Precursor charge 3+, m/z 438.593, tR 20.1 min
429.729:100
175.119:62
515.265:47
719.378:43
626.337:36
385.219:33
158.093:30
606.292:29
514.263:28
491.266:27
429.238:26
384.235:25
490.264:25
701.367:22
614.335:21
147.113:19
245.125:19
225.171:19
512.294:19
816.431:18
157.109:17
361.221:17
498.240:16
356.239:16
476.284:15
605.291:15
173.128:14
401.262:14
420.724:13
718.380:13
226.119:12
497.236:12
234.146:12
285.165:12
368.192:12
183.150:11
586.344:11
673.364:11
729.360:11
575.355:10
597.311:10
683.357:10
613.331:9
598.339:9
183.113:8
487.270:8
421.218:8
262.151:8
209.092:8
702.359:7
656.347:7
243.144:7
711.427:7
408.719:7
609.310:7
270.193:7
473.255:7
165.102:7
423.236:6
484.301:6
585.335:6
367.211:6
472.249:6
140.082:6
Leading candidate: RQVQNLVNKSK
Confidence: 99%
Molecular formula: C55H100N20O17
Theoretical neutral mass: 1312.7575 Da
Matched intensity: 18%
Protein match: Desmoplakin (DSP, F6ZV64)
Position in protein: 436-446
Annotation:
| m/z | ion |
|---|---|
| 147.113 | y1 |
| 234.146 | y2 |
| 285.165 | b2 |
| 356.239 | a3 |
| 367.211 | b3-NH3 |
| 384.235 | b3 |
| 476.284 | y4 |
| 484.301 | a4 |
| 512.294 | b4 |
| 575.355 | y5 |
| 598.339 | a5 |
| 609.310 | b5-NH3 |
| 626.337 | b5 |
Probably co-isolated: RLDEVSR, 2+, precursor 437.74. Ions: y1 175.119, y2 262.151, b2 270.193, y3 361.221, b3 385.219, y4 490.264, b4 514.263, y5 605.291, b5 613.331

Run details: The sample analysed here came from Equus caballus. Proteins were proteolysed with trypsin. Peptides were fragmented with HCD.